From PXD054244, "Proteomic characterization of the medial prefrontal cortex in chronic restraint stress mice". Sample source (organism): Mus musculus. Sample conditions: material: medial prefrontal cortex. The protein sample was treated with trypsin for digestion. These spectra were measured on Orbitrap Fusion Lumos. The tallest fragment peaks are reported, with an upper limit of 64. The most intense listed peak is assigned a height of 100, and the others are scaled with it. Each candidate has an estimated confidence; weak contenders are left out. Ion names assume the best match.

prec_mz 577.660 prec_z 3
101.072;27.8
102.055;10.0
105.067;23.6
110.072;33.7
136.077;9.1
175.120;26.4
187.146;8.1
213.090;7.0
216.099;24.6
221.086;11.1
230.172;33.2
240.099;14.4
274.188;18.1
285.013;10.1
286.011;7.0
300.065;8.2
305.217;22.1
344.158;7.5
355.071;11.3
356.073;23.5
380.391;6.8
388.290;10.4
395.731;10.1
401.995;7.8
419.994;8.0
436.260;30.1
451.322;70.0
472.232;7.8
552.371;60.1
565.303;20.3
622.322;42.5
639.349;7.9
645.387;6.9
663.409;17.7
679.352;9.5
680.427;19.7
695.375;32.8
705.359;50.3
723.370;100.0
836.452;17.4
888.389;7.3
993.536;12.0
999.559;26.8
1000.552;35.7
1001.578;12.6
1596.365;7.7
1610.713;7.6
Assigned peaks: y1 +K[+304.2071] at 451.322; y2 +T at 552.371; y3 +Q at 680.427; b1 +[+304.2071]-M at 436.260; b2 +E at 565.303; b3 +G at 622.322; b4 +T at 723.370; b5 +I at 836.452; y3-NH3 at 663.409; y9-H2O 2+ at 639.349; b4-H2O at 705.359; a4 at 695.375; int(SQ) at 216.099; int(SQQ) at 344.158; immonium Q at 101.072; immonium E at 102.055; intact tag at 305.217
Candidates, best first:
1. [+304.2071]-MEGTISQQTK[+304.2071] | near certain
Modified residues: a TMTpro tag on the N-terminus and a TMTpro tag on K10; Monoisotopic mass: 1729.9530 Da; Intensity explained: 57%; Cleavages seen: 8 of 9; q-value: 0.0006; Protein: Citron Rho-interacting kinase (Cit, P49025); Position in protein: 1253-1262; Taxon: Mus musculus; Precursor neutral mass: 1729.958 Da